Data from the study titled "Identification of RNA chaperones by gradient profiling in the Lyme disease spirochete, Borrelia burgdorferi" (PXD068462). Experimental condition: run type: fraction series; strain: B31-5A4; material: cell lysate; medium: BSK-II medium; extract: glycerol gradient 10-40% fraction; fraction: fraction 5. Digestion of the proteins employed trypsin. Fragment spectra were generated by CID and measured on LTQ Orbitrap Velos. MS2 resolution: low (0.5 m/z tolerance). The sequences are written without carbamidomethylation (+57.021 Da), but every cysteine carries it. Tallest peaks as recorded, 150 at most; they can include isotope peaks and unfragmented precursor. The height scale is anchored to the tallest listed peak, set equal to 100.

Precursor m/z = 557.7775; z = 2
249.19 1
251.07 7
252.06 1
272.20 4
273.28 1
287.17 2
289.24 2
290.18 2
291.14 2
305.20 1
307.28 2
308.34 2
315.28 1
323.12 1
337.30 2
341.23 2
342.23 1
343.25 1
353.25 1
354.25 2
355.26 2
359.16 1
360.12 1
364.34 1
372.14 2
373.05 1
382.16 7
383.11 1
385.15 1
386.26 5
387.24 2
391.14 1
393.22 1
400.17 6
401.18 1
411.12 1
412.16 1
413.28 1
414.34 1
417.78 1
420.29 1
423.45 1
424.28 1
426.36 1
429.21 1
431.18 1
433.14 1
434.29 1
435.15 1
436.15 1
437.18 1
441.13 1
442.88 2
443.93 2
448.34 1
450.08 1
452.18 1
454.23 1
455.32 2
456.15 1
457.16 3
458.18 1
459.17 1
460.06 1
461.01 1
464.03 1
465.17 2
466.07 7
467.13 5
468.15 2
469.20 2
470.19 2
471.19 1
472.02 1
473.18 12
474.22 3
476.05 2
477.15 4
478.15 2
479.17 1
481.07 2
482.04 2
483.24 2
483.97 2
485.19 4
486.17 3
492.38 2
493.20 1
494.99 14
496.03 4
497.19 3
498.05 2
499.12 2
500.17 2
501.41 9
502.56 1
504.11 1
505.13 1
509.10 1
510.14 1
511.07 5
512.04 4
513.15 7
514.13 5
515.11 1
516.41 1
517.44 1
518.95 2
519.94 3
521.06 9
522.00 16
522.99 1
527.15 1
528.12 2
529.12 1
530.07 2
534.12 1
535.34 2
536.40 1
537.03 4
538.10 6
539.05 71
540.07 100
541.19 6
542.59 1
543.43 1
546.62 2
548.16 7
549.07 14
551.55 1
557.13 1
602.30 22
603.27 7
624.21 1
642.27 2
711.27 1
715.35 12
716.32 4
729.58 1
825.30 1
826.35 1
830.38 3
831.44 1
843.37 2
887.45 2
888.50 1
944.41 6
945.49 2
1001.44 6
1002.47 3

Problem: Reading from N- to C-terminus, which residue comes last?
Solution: Arginine, R.

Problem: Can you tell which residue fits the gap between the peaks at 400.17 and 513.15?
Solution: With a residue mass of 113.08, leucine or isoleucine (L/I) matches the gap of 112.98.

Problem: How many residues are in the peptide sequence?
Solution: Its length is 11 residues.

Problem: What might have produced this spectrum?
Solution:
1. IGGGDIESNPR [very high]

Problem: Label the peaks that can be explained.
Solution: 272.20: y2; 386.26: y3; 473.18: y4; 602.30: y5; 715.35: y6; 830.38: y7; 944.41: y9; 1001.44: y10; 501.41: y10++; 400.17: b5; 513.15: b6; 382.16: b5-H2O; 549.07: precursor-H2O++; 383.11: b5-H2O 13C; 401.18: b5 13C; 474.22: y4 13C; 603.27: y5 13C; 716.32: y6 13C; 831.44: y7 13C; 945.49: y9 13C; 1002.47: y10 13C

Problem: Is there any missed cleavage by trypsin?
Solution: No, none.